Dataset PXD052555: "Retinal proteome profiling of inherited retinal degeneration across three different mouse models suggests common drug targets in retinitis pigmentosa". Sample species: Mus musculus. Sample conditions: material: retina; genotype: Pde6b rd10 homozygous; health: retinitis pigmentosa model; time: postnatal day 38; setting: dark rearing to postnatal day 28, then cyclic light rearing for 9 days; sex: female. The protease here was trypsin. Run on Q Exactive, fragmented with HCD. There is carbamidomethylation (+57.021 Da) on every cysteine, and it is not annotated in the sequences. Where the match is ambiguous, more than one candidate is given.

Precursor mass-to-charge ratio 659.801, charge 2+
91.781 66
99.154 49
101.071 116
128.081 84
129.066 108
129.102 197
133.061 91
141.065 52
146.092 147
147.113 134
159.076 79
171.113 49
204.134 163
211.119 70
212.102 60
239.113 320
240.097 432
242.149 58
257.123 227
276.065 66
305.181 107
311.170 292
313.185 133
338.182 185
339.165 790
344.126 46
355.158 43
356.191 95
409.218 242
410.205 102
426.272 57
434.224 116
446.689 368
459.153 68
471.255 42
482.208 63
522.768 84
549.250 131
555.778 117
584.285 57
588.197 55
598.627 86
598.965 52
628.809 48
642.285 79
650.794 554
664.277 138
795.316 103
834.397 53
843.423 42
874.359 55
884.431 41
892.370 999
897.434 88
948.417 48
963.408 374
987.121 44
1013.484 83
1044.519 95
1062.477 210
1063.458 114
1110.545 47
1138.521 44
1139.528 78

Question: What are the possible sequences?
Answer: {"QQVAPMDDETGK": "99%"}

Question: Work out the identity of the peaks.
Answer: 101.071 is a1, 129.102 is y1-18, 141.065 is TG-18 internal, 147.113 is y1, 159.076 is TG internal, 171.113 is VA internal, 204.134 is y2, 239.113 is b2-18, 240.097 is b2-17, 257.123 is b2, 305.181 is y3, 338.182 is b3-18, 339.165 is b3-17, 344.126 is PMD internal, 356.191 is b3, 409.218 is b4-18, 410.205 is b4-17, 434.224 is y4, 446.689 is y8^2, 459.153 is PMDD internal, 482.208 is y9^2, 549.250 is y5, 588.197 is PMDDE internal, 650.794 is precursor-18^2, 664.277 is y6, 795.316 is y7, 874.359 is y8-18, 892.370 is y8, 963.408 is y9, 1062.477 is y10

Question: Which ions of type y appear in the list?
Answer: y1, y2, y3, y4, y5, y6, y7, y8, y9 and y10.

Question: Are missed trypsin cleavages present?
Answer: None.

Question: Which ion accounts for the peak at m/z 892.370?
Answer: The m/z 892.370 peak is y8, meaning the last 8 residues (PMDDETGK), charge 1+.

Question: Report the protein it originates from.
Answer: Spectrin alpha chain, non-erythrocytic 1 (Sptan1, P16546), residues 958 to 969.